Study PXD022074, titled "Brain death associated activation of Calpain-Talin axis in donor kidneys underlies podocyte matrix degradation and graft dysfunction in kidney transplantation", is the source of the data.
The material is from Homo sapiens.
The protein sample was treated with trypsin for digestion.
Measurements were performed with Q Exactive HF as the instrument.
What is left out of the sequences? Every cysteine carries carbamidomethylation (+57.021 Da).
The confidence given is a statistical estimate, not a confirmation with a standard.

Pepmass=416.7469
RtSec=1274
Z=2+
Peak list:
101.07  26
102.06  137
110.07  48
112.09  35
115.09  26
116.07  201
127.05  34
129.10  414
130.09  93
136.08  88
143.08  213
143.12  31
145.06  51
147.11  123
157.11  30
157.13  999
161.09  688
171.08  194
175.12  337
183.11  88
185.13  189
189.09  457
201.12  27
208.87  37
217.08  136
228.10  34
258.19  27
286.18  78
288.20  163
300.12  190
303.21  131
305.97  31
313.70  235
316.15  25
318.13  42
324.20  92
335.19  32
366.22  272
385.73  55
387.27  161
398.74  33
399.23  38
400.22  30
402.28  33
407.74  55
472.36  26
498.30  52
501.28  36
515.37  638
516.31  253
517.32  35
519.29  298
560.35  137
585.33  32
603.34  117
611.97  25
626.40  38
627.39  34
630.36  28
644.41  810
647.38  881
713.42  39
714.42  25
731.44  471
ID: TSEVLRK
ID confidence: 98%
Formula: C35H65N11O12 | Calculated monoisotopic mass: 831.4814 Da | From protein: Mitochondrial import inner membrane translocase subunit TIM44 (TIMM44, O43615) | Position in protein: 114-120 | Observed mass: 831.479 Da | Residues the ladder does not order: V4-L5
Peak assignments: imm(E) (102.06), imm(R-NH3) (112.09), y1-H2O+ (129.10), y1-NH3+ (130.09), y1+ (147.11), a2+ (161.09), b2-H2O+ (171.08), b2+ (189.09), int(SE) (217.08), y4++ (258.19), y2-NH3+ (286.18), b3-H2O+ (300.12), y2+ (303.21), y5-H2O++ (313.70), int(SEV) (316.15), b3+ (318.13), y6++ (366.22), p-H2O++ (407.74), int(EVLR) (498.30), y4+ (515.37), y5-H2O+ (626.40), y5-NH3+ (627.39), y5+ (644.41), y6-NH3+ (714.42), y6+ (731.44)